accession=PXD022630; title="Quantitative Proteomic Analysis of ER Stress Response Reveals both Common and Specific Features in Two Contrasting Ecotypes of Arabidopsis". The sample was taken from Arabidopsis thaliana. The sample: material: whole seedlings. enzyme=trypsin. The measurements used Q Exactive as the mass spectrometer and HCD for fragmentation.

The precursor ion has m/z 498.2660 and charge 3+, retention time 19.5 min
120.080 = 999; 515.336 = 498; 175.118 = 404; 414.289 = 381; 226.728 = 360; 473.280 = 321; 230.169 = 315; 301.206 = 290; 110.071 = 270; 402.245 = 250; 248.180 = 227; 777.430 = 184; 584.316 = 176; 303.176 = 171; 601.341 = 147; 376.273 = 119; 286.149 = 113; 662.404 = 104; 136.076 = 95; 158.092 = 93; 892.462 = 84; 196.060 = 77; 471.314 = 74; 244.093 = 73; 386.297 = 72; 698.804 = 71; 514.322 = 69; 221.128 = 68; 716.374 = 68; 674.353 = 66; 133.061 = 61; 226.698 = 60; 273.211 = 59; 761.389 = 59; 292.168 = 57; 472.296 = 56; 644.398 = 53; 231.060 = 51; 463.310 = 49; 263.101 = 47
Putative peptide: (+229.16)-AITFDDQAVQR - near certain
PTMs: a TMT 6/10/11-plex tag on the N-terminus
Molecular formula: C62[13C]4H106N17[15N]O21
Theoretical neutral mass: 1491.7884 Da
Precursor mass error: -8.2 ppm
Share of listed intensity explained: 72%
Observed mass: 1491.776 Da
Order taken from the database: none
Matched peaks:
m/z 120.080: imm F
m/z 158.092: y1-NH3
m/z 175.118: y1
m/z 230.169: tag ion
m/z 231.060: int DD
m/z 244.093: int DQ
m/z 263.101: int FD
m/z 273.211: a1
m/z 286.149: y2-NH3
m/z 301.206: b1
m/z 303.176: y2
m/z 386.297: a2
m/z 402.245: y3
m/z 414.289: b2
m/z 473.280: y4
m/z 515.336: b3
m/z 584.316: y5-NH3
m/z 601.341: y5
m/z 644.398: b4-H2O
m/z 662.404: b4
m/z 777.430: b5
m/z 892.462: b6